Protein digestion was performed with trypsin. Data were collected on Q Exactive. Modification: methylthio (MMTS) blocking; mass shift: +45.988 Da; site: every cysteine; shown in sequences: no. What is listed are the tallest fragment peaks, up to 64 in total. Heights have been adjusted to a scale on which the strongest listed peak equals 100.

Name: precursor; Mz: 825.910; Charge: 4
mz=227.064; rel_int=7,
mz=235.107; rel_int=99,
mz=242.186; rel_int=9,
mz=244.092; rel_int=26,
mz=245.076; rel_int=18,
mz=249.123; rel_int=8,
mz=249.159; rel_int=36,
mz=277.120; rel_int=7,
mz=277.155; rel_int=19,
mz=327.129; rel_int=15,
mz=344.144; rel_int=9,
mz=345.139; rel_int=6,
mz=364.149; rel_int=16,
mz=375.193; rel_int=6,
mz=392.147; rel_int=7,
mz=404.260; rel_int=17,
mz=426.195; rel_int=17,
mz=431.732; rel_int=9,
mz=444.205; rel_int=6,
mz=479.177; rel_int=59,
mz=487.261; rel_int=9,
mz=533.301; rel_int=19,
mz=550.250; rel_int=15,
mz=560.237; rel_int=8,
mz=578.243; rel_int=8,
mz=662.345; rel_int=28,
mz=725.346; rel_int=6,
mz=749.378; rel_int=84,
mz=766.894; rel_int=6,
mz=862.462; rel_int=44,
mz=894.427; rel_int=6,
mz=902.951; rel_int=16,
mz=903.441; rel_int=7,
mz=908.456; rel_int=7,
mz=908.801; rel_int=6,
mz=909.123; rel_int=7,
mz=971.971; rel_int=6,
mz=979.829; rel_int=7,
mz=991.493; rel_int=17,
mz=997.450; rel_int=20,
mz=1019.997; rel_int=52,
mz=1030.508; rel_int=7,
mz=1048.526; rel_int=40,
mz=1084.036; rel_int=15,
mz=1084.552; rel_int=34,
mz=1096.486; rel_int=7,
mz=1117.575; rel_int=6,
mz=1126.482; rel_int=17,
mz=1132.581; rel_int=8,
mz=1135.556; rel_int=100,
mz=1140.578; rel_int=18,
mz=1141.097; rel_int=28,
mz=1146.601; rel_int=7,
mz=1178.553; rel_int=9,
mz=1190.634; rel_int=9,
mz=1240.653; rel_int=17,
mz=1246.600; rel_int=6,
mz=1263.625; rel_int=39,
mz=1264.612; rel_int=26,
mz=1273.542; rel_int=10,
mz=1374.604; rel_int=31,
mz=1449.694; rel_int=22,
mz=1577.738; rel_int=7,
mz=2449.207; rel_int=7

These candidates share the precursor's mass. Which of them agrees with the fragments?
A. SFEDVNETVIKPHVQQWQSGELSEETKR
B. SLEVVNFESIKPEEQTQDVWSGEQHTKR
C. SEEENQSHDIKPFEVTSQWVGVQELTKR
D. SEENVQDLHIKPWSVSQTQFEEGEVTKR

Answer: A
Counting the matched b and y ions gives 25 for A, 1 for B, 1 for C and 1 for D.

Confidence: secure
What each peak is: 1135.556 [y10], 235.107 [b2], 749.378 [y6], 479.177 [b4], 1019.997 [y17 2+], 862.462 [y7], 1048.526 [y9], 1263.625 [y11], 662.345 [y5], 244.092 [int(NE)], 1449.694 [y12], 533.301 [y4], 1140.578 [y19 2+], 245.076 [int(ED)], 404.260 [y3], 1240.653 [y21 2+], 991.493 [y8], 902.951 [y15 2+], 364.149 [b3], 327.129 [int(NET-H2O)], 550.250 [a5], 1084.036 [y18 2+], 242.186 [int(IK)], 344.144 [int(EDV)], 431.732 [y7 2+], 578.243 [b5], 560.237 [b5-H2O], 908.456 [y23 3+], 392.147 [int(FED)], 227.064 [int(ED-H2O)], 1577.738 [y13], 1030.508 [y9-H2O], 979.829 [y25 3+], 375.193 [y6 2+], 1246.600 [y11-NH3], 444.205 [int(VNET)], 894.427 [y15-NH3 2+], 345.139 [int(NET)], 725.346 [y12 2+]